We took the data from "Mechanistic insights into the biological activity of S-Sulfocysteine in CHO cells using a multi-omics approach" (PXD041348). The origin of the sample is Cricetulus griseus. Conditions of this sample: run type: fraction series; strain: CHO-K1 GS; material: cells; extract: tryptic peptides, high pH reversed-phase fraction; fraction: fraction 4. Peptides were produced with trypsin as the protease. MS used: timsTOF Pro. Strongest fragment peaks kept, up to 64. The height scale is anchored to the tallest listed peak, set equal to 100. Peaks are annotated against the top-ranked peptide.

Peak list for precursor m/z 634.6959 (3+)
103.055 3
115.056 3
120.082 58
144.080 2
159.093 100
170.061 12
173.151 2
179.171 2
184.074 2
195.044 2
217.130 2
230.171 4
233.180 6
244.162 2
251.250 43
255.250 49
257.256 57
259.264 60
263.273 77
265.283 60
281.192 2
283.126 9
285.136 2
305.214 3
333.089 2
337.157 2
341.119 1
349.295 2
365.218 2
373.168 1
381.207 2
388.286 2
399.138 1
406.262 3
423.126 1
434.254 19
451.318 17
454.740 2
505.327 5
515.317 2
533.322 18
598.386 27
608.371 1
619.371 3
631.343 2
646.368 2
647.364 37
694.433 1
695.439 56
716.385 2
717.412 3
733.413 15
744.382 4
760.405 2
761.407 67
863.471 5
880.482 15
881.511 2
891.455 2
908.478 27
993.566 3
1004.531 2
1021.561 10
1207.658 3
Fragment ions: 451.318 = y1, 598.386 = y2, 695.439 = y3, 881.511 = y4, 434.254 = b1, 533.322 = b2, 647.364 = b3, 761.407 = b4, 908.478 = b5, 1021.561 = b6, 515.317 = b2-18, 744.382 = b4-17, 891.455 = b5-17, 1004.531 = b6-17, 406.262 = a1, 505.327 = a2, 619.371 = a3, 733.413 = a4, 880.482 = a5, 993.566 = a6, 120.082 = Imm-F, 159.093 = Imm-W, 305.214 = tag ion
Leading candidate: (tmtpro)-EVNNFLWPFK(tmtpro)
Certainty: secure
PTMs: a TMTpro tag on the N-terminus and a TMTpro tag on K10 | Molecular formula: C80[13C]14H138N16[15N]4O21 | Calculated monoisotopic mass: 1901.0697 Da | Precursor error: -2.0 ppm | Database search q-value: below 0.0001 | Observed mass: 1901.066 Da | Residues the ladder does not order: none